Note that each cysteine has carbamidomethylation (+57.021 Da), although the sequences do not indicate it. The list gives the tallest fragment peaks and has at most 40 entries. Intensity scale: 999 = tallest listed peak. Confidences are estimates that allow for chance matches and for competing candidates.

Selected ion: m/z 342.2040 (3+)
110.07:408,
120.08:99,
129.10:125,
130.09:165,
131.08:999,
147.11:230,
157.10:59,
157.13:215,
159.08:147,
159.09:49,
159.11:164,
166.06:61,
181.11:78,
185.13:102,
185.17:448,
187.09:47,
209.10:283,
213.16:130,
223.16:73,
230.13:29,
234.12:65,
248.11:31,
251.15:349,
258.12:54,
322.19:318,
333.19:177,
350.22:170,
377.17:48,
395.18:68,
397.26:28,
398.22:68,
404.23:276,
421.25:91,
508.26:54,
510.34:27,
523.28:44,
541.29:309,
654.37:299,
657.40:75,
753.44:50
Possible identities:
1) SALVLHAWK	99%
Molecular formula: C49H77N13O11
Calculated monoisotopic mass: 1023.5866 Da
Matched intensity: 82%
Neutral mass: 1023.590 Da
Residues whose order the peaks leave open: S1-A2
Peak annotations: 147.11 y1, 333.19 y2, 404.23 y3, 541.29 y4, 654.37 y5, 753.44 y6, 159.08 b2, 129.10 y1-H2O, 130.09 y1-NH3, 523.28 y4-H2O, 131.08 a2, 157.13 int. AL-CO, 181.11 int. HA-CO, 185.13 int. AL, 185.17 int. LV-CO, 209.10 int. HA, 213.16 int. LV, 223.16 int. LH-CO, 230.13 int. AW-CO, 251.15 int. LH, 258.12 int. AW, 322.19 int. LHA, 350.22 int. VLH, 395.18 int. HAW, 421.25 int. VLHA, 508.26 int. LHAW, 159.09 immonium W

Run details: Conditions of this sample: organism: Treponema pedis; material: cell pellet. Proteins were proteolysed with trypsin. Run on Q Exactive.